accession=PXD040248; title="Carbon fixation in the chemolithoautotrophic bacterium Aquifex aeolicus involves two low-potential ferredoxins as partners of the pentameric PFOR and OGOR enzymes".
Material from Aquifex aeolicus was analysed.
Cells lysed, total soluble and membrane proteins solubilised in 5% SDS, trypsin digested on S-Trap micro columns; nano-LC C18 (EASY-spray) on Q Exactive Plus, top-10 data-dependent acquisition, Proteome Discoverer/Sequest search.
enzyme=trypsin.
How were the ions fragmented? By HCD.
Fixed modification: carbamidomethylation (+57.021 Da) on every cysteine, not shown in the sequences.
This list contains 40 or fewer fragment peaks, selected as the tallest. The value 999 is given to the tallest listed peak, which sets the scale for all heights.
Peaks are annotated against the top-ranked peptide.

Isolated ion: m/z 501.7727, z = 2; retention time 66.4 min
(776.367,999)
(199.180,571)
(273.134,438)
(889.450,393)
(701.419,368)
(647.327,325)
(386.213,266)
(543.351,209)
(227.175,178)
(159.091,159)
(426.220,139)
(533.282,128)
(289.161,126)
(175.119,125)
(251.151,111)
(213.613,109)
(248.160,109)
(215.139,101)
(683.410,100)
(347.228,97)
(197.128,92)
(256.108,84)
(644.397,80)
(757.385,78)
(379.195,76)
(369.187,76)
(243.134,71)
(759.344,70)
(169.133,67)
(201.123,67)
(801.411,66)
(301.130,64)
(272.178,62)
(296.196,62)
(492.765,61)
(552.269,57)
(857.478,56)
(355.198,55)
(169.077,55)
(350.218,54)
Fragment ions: 175.119 [y1], 199.180 [a2], 215.139 [int(LE-CO)], 227.175 [b2], 243.134 [int(LE)], 289.161 [y2], 369.187 [y3-NH3], 386.213 [y3], 492.765 [p-H2O++], 533.282 [y4], 647.327 [y5], 759.344 [y6-NH3], 776.367 [y6], 889.450 [y7]
ID: ILENFPNR
Conf.: 0.99
Could also be: n/a
Molecular formula: C45H71N13O13; Monoisotopic mass: 1001.5294 Da; Precursor error: +1.4 ppm; Matched intensity: 54%; Protein's organism: Aquifex aeolicus; Residues whose order the peaks leave open: none